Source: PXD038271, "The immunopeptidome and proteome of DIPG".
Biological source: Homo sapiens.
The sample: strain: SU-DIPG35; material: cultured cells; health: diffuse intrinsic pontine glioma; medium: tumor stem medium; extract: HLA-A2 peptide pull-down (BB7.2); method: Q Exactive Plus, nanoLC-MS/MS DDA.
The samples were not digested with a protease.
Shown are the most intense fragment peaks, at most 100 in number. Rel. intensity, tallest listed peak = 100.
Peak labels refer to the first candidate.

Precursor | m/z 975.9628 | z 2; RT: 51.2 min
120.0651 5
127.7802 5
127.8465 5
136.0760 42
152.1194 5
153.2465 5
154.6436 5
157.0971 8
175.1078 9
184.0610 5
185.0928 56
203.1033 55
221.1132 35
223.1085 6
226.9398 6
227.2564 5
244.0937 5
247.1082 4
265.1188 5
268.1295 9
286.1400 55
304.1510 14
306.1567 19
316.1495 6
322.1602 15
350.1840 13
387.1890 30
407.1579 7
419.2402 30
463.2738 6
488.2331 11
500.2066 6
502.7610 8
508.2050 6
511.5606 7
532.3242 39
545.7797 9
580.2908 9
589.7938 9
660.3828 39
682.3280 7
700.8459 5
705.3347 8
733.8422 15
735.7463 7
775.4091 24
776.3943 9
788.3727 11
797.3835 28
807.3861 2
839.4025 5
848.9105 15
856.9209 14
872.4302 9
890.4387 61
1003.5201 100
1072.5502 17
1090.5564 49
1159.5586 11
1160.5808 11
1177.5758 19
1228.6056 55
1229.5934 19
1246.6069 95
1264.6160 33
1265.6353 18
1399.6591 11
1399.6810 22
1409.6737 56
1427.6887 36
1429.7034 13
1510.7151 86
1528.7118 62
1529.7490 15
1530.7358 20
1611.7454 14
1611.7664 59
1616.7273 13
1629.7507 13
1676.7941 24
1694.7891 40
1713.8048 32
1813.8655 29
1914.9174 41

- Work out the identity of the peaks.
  {"y1+": 120.0651, "y2+": 221.1132, "y3+": 322.1602, "b3+": 306.1567, "b4+": 419.2402, "b5+": 532.3242, "b6+": 660.3828, "b7+": 775.4091, "b8+": 890.4387, "b9+": 1003.5201, "b10+": 1090.5564, "b10++": 545.7797, "b11+": 1177.5758, "b12+": 1264.6160, "b13+": 1427.6887, "b14+": 1528.7118, "y2-H2O+": 203.1033, "y3-H2O+": 304.1510, "b8-H2O+": 872.4302, "b10-H2O+": 1072.5502, "b11-H2O++": 580.2908, "b12-H2O+": 1246.6069, "b13-H2O+": 1409.6737, "b13-H2O++": 705.3347, "b14-H2O+": 1510.7151, "b15-H2O+": 1611.7664, "b16-NH3+": 1713.8048, "b17-H2O+": 1813.8655, "a13+": 1399.6810, "int. QD": 244.0937, "int. YT-H2O": 247.1082, "int. YT": 265.1188, "int. DIS": 316.1495, "imm Y": 136.0760}

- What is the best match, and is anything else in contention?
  {"PAHLLQDDISSSYTTTTT": "98%"}

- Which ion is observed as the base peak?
  Peak at m/z 1003.5201, assigned b9+: the first 9 residues (PAHLLQDDI), charge 1+.

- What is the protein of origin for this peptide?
  Stearoyl-CoA desaturase (SCD, O00767), residues 2 to 19.

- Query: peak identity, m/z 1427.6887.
  That peak, m/z 1427.6887, is b13+: the first 13 residues (PAHLLQDDISSSY), charge 1+.